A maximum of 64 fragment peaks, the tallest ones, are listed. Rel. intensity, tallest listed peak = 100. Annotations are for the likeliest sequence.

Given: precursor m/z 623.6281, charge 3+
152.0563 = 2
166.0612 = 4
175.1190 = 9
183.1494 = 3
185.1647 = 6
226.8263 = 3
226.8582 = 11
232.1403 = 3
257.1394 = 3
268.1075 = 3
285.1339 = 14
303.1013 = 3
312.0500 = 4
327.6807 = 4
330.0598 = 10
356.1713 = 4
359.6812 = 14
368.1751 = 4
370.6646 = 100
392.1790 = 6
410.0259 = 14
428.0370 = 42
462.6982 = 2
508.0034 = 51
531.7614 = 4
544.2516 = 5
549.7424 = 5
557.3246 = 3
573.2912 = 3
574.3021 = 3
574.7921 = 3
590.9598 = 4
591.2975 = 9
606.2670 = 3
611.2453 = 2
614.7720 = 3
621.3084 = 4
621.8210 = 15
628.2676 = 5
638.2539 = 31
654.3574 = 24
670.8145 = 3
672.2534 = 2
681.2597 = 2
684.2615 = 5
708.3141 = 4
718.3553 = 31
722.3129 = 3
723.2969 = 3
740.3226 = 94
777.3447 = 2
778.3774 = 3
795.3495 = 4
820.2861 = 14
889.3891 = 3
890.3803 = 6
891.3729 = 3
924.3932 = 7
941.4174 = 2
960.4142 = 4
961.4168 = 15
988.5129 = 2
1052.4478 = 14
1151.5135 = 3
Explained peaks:
175.1190: y1 +R
621.3084: y5
718.3553: y6 +P
359.6812: y6^2+
368.1751: b3 +MVH
708.3141: b6 +PDQ
795.3495: b7 +S
924.3932: b8 +E
462.6982: b8^2+
1052.4478: b9 +Q
1151.5135: b10 +V
654.3574: y6-64
327.6807: y6-64^2+
Peptide: MVHPDQSEQVPGM(ox)IER (probable)
Elemental formula: C77H125N23O27S2
Calculated monoisotopic mass: 1867.8557 Da
Error: +3.6 ppm
Bonds covered: 8 of 15
Protein: Small ribosomal subunit protein bS6 (rpsF, P0A4D1)
Order not fixed by the main ion series: M1-H3, P4-Q6, G12-E15

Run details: In terms of species, the sample is from Escherichia coli. Cells were lysed in guanidinium buffer, proteins precipitated on filter plates and digested with trypsin, and phosphopeptides enriched with Fe-NTA beads. The sample: material: cells. Digestion was done with trypsin. Note that fragmentation was by HCD.